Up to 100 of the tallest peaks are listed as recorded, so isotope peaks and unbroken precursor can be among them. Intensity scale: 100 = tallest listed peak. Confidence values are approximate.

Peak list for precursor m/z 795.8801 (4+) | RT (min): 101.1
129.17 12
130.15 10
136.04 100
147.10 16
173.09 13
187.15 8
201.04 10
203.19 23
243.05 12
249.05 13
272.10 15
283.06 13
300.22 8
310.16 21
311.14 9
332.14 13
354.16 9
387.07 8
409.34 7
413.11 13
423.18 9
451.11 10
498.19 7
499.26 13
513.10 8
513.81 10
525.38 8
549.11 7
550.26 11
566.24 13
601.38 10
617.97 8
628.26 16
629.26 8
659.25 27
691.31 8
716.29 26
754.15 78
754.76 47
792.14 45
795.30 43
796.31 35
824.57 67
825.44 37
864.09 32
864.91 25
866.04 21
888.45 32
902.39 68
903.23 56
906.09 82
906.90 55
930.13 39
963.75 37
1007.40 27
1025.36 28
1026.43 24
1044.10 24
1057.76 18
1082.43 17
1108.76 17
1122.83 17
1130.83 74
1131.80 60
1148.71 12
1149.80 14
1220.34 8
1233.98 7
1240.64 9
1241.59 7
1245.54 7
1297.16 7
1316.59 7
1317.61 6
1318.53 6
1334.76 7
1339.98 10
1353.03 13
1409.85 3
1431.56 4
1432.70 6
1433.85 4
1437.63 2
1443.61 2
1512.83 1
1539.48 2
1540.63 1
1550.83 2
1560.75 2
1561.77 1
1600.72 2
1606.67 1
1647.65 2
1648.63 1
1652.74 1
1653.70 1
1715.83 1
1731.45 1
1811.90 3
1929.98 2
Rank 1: MVGYVSAGTVEYLYSEDGSFHFLELNPR (prob. 99%)
PTMs: none; Calculated monoisotopic mass: 3179.4910 Da; Precursor error: +0.1 ppm; Bonds covered: 14 of 27; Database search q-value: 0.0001; Protein: acetyl-CoA carboxylase (LOC108715603, A0A1L8HZX3); Residues: 517-544; Neutral mass: 3179.491 Da; Order not fixed by the main ion series: M1-Y4, S6-V10, Y12-L13, G18-F20, F22-L23, L25-N26, P27-R28
Ions assigned:
136.04  Imm-Y
203.19  a2+
272.10  y2+
423.18  a4+
451.11  b4+
499.26  y4+
550.26  b5+
628.26  y5+
629.26  y5+ isotope
716.29  y12++
824.57  y14++
888.45  y7+
906.09  y15++
1007.40  y8-H2O+
1025.36  y8+
1044.10  y17++
1108.76  y18++
1316.59  y11+
1317.61  y11+ isotope
1431.56  y12+
1560.75  y13+
1561.77  y13+ isotope
1647.65  y14+
1648.63  y14+ isotope

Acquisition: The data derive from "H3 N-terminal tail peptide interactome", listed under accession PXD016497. organism=Xenopus laevis. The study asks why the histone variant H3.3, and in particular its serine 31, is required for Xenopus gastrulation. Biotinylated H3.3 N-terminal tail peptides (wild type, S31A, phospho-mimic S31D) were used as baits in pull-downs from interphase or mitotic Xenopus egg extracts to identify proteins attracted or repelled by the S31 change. Streptavidin beads carrying biotinylated H3.3 tail peptides incubated with interphase or mitotic egg extracts, washed, on-bead trypsin/LysC digestion, C18 StageTip desalting; RSLCnano nanoLC coupled to an Orbitrap Fusion Tribrid; Sequest HF search (Proteome Discoverer). For digestion, trypsin was used. The data were collected using HCD fragmentation. MS2 resolution: low (0.5 m/z tolerance).